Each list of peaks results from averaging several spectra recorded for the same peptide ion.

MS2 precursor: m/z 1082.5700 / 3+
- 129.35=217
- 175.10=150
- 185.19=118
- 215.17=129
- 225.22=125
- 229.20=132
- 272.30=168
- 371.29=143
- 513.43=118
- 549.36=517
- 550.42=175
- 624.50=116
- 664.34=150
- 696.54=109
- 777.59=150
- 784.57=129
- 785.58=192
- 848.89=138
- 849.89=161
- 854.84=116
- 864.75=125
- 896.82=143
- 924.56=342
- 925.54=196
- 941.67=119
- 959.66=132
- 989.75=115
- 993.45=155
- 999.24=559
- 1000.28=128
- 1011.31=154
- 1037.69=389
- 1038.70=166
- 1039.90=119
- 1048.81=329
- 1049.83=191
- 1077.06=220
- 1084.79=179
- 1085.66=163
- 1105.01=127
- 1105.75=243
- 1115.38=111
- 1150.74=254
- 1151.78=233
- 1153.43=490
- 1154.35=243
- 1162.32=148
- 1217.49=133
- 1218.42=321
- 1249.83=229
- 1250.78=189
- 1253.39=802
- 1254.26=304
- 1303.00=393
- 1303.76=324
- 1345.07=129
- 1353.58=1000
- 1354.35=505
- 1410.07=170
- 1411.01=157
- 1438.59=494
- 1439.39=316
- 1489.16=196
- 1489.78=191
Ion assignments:
mz,ion
175.10,y1+ +R
549.36,y4+ +NIF
664.34,y5+ +D
777.59,y6+ +I
924.56,y7+ +F
1037.69,y8+ +L
1150.74,y9+ +L
1249.83,y10+ +V
1011.31,y17++
1084.79,y18++ +F
1153.43,y19++ +H
1253.39,y21++ +AE
1303.00,y22++ +V
1353.58,y23++ +T
1410.07,y24++ +L
1438.59,y25++ +G
1489.16,y26++ +T
371.29,b4+
848.89,b16++
999.24,b19++ +GQD
1048.81,b20++ +V
1105.01,b21++ +L
624.50,b7-H2O+
513.43,a6+
784.57,b15++ or a9+
941.67,b10+ or b18++
550.42,y4+ M+1
925.54,y7+ M+1
1038.70,y8+ M+1
1151.78,y9+ M+1
1250.78,y10+ M+1
Peptide call: VGLTGLTVAEHFRDAEGQDVLLFIDNIFR - firm, 99%
Mods: none
Monoisotopic mass: 3244.6881 Da
From protein: ATP synthase subunit beta, mitochondrial (ATPB, P19023)
Position in protein: 306-334
Organism: Zea mays
Residues the ladder does not order: V1-L3, A9-E10, R13-E16, G17-D19, N26-F28

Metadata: Organism: Zea mays. Precursors were fragmented using HCD. Fragments were measured at unit resolution, so match them within 0.5 m/z.